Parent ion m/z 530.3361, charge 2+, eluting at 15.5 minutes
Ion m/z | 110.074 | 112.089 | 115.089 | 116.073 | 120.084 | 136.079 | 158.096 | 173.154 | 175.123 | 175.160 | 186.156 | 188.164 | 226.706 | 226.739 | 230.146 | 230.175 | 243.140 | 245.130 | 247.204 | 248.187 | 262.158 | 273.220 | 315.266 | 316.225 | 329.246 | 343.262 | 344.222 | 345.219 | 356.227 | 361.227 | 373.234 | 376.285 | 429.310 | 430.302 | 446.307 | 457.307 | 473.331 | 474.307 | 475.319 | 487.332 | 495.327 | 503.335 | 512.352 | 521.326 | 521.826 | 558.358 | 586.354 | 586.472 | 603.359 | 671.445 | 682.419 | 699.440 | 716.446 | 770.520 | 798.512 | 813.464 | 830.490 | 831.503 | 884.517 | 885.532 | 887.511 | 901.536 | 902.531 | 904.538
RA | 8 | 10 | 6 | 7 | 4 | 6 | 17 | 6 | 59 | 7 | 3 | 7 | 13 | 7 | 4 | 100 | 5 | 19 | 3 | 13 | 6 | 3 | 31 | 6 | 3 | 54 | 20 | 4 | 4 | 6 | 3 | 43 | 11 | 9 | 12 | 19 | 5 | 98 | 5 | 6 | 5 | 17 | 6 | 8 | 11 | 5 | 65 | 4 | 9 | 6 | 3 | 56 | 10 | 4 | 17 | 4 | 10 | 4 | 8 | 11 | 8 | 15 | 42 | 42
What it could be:
- (+229.16)-NIELVSR	70%
- (+229.16)-NLELVSR	10%
- (+229.16)-NIEIVSR	10%
Leucine and isoleucine cannot be told apart here.
Measured neutral mass: 1058.658 Da
Fragment assignments (top candidate): 112.09 R-NH3 immonium; 158.10 y1-NH3; 175.12 y1; 230.18 whole tag; 243.14 internal-IE; 245.13 y2-NH3; 262.16 y2; 316.23 a1; 344.22 b1; 345.22 b1 M+1; 356.23 internal-IEL; 361.23 y3; 429.31 a2; 457.31 b2; 521.33 p-H2O^2; 521.83 p-NH3^2; 558.36 a3; 586.35 b3; 603.36 y5; 671.45 a4; 682.42 b4-NH3; 699.44 b4; 716.45 y6; 770.52 a5; 798.51 b5

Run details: Source organism: Arabidopsis thaliana. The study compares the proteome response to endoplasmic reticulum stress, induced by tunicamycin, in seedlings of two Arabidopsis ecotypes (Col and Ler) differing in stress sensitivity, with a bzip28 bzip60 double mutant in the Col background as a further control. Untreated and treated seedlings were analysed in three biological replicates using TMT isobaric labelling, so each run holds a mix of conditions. Sample conditions: material: whole seedlings. Protein digestion was performed with trypsin. MS2 spectra: HCD, acquired on Q Exactive.